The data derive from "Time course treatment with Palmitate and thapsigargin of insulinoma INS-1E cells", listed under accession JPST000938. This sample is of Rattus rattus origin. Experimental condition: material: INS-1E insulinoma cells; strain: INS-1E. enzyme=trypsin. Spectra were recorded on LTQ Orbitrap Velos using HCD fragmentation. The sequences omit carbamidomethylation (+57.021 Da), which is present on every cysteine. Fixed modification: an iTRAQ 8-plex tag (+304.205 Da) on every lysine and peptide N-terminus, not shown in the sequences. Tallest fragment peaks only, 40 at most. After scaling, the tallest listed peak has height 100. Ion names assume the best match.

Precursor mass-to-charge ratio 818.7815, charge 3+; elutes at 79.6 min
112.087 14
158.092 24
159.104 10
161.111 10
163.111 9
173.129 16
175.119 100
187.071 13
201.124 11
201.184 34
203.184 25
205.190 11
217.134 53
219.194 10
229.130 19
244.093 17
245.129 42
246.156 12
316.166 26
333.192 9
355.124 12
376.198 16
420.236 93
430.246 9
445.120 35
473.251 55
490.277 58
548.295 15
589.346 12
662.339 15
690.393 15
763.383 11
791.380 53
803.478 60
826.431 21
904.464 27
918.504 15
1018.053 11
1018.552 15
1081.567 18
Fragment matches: 112.087 -> imm. R-NH3, 158.092 -> y1-NH3, 173.129 -> int(LS-CO), 175.119 -> y1, 187.071 -> int(GE), 201.124 -> int(LS), 217.134 -> int(PF-CO), 229.130 -> y2-NH3, 244.093 -> int(GGE), 245.129 -> int(PF), 246.156 -> y2, 316.166 -> int(PFA), 376.198 -> y3-NH3, 420.236 -> b1, 473.251 -> y4-NH3, 490.277 -> y4, 548.295 -> b2, 589.346 -> y5, 662.339 -> b4, 690.393 -> y6, 763.383 -> a5, 791.380 -> b5, 803.478 -> y7, 826.431 -> b12²⁺, 904.464 -> b6, 918.504 -> y8, 1018.053 -> y18²⁺, 1018.552 -> y18²⁺ 13C, 1081.567 -> y9
Putative IDs:
1. DQGGELLSLRYDLTVPFAR (confidence 99%)
Modifications: only the fixed ones
Molecular formula: C103[13C]7H176N29[15N]O33
Calculated monoisotopic mass: 2453.3221 Da
Share of listed intensity explained: 83%
Backbone bonds with an ion: 13 of 18
Neutral mass: 2453.323 Da
Residues the ladder does not order: L7-R10, P16-F17